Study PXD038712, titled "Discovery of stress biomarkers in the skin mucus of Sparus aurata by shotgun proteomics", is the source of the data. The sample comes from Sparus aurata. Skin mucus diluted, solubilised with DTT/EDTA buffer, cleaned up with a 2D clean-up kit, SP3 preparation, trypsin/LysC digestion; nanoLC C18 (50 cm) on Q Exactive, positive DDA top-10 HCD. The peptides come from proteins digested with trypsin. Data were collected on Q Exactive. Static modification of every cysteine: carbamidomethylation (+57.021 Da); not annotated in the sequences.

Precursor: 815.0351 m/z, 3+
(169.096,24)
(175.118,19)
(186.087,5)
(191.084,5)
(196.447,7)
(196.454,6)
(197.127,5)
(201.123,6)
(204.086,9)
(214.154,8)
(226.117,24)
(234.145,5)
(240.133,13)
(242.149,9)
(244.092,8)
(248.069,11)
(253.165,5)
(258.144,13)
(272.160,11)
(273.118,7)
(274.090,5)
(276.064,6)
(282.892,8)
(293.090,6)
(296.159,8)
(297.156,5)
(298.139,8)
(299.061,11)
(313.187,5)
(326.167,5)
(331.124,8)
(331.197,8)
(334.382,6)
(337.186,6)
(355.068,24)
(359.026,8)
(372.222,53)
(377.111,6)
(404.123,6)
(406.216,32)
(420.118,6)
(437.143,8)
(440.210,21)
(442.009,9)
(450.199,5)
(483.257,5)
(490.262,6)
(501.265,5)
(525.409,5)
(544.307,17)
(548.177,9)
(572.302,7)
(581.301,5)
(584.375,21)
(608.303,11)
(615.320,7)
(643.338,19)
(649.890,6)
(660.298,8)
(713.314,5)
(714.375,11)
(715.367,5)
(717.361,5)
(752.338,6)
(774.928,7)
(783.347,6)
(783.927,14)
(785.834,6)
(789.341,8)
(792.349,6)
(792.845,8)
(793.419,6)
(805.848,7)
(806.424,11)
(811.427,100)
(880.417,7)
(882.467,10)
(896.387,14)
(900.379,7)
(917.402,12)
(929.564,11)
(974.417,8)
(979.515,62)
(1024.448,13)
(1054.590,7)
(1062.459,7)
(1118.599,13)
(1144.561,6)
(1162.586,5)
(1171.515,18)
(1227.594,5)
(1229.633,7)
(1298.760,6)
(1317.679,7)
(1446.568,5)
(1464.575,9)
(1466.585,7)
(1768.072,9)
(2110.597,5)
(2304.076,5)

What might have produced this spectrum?
* LGLSCEEQGSCDQPAPAAAEPQK (confidence 98%)

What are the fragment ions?
372.222 → y3
501.265 → y4
572.302 → y5
643.338 → y6
714.375 → y7
811.427 → y8
406.216 → y8++
882.467 → y9
979.515 → y10
490.262 → y10++
660.298 → b6
789.341 → b7
917.402 → b8
974.417 → b9
1464.575 → b13
258.144 → y2-NH3
483.257 → y4-H2O
793.419 → y8-H2O
900.379 → b8-NH3
1446.568 → b13-H2O
240.133 → int(APA)
273.118 → int(QGS)
297.156 → int(QPA)
298.139 → int(AEP)
337.186 → int(PAPA)
377.111 → int(SCE)
404.123 → int(CDQ)
420.118 → int(GSCD)
440.210 → int(PAAAE)

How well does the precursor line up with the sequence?
The computed m/z is 815.0337; the error is therefore +1.8 ppm.